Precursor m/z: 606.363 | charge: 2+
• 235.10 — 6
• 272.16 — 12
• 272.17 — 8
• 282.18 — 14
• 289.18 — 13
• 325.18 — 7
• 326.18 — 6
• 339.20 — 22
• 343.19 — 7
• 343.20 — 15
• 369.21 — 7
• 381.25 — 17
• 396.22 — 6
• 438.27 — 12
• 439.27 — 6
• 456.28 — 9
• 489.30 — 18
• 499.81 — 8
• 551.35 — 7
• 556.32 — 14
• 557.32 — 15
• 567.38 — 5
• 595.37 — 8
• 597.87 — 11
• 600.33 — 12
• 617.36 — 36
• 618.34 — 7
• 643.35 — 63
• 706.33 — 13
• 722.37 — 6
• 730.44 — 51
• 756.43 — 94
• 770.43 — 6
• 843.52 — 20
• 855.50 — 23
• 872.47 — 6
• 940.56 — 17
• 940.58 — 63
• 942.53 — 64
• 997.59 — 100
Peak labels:
289.18 y3
489.30 y5
617.36 y6
730.44 y7
843.52 y8
940.58 y9
997.59 y10
272.16 b3
369.21 b4
595.37 b6
600.33 y6-NH3
597.87 precursor-NH3++
343.19 internal SIAA
381.25 internal LGPI
Potential peptides:
* TLGPILQSIAAK	0.99
Modified residues: none
Elemental formula: C55H98N14O16
Calculated mass: 1210.7285 Da
Intensity explained: 45%
Cleavages seen: 7 of 11
Measured neutral mass: 1210.711 Da

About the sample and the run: enzyme=trypsin.